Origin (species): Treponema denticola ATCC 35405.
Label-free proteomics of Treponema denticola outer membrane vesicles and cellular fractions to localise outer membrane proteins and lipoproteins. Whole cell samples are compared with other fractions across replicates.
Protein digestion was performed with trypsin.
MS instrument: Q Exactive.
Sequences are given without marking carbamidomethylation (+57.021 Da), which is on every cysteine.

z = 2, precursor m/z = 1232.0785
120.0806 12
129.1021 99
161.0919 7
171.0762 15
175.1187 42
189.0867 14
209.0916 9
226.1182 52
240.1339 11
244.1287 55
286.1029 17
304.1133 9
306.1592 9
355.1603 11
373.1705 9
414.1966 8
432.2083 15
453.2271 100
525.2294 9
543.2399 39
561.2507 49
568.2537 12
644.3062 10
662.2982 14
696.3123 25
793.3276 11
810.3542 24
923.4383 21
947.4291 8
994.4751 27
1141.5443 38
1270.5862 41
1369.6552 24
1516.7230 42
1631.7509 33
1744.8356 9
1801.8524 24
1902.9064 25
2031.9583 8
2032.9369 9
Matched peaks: 120.0806 (F immonium), 161.0919 (a_2), 171.0762 (b_2-18), 175.1187 (y_1), 189.0867 (b_2), 244.1287 (DK internal), 286.1029 (b_3-18), 304.1133 (b_3), 306.1592 (y_2), 355.1603 (DKE-18 internal), 373.1705 (DKE internal), 414.1966 (b_4-18), 432.2083 (b_4), 453.2271 (y_3), 543.2399 (b_5-18), 561.2507 (b_5), 568.2537 (y_4), 662.2982 (b_6), 696.3123 (y_6), 793.3276 (y_7-17), 810.3542 (y_7), 923.4383 (y_8), 947.4291 (b_9), 994.4751 (y_9), 1141.5443 (y_10), 1270.5862 (y_11), 1369.6552 (y_12), 1516.7230 (y_13), 1631.7509 (y_14), 1744.8356 (y_15), 1801.8524 (y_16), 1902.9064 (y_17), 2031.9583 (y_18)
Best hit: STDKETGLDFVEFALNGADFMR [firm]
Modified residues: none
Molecular formula: C108H163N27O37S
Theoretical neutral mass: 2462.1424 Da
Precursor mass error: +0.0 ppm
Matched intensity: 80%
Backbone bonds with an ion: 19 of 21
From protein: Conserved domain protein (TDE_1664, Q73M46)
Position in protein: 55-76
Protein's organism: Treponema denticola
Measured neutral mass: 2462.142 Da
Stretches of unproven order: S1-T2, G17-A18